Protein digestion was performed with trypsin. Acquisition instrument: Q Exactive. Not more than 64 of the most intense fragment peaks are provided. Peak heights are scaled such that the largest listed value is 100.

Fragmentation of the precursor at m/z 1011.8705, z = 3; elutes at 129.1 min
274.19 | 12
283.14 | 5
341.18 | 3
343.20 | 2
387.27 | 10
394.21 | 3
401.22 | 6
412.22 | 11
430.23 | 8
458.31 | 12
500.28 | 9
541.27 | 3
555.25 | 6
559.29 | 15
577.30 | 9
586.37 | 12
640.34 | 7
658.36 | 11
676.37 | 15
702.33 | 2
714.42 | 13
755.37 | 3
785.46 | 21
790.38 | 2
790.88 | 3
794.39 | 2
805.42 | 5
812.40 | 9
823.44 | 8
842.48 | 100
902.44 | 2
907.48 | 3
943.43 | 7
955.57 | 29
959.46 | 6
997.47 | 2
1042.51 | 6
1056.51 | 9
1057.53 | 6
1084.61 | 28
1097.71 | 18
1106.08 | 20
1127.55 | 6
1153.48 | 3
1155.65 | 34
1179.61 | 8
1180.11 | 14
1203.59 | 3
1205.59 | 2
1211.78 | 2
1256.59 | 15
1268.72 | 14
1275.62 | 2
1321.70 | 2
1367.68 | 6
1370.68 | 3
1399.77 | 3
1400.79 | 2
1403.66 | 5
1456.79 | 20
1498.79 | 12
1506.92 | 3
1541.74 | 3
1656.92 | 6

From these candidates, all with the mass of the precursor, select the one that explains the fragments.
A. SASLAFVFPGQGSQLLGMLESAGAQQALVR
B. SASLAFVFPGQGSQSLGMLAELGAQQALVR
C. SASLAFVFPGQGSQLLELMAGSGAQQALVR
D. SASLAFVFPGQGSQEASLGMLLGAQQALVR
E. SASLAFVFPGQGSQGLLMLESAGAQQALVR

B

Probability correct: 99%
Fragment matches: y2 at 274.19; y3 at 387.27; y4 at 458.31; y5 at 586.37; y6 at 714.42; y7 at 785.46; y8 at 842.48; y9 at 955.57; y10 at 1084.61; y11 at 1155.65; y12 at 1268.72; y13 at 1399.77; y14 at 1456.79; y16 at 1656.92; y22(2+) at 1106.08; y23(2+) at 1179.61; b5 at 430.23; b6 at 577.30; b7 at 676.37; b8 at 823.44; b4-18 at 341.18; b5-18 at 412.22; b6-18 at 559.29; b7-18 at 658.36; b8-18 at 805.42; internal PGQ at 283.14; internal ASLA at 343.20; internal VFPG at 401.22; internal PGQGSQ at 555.25; y23(2+) 13C at 1180.11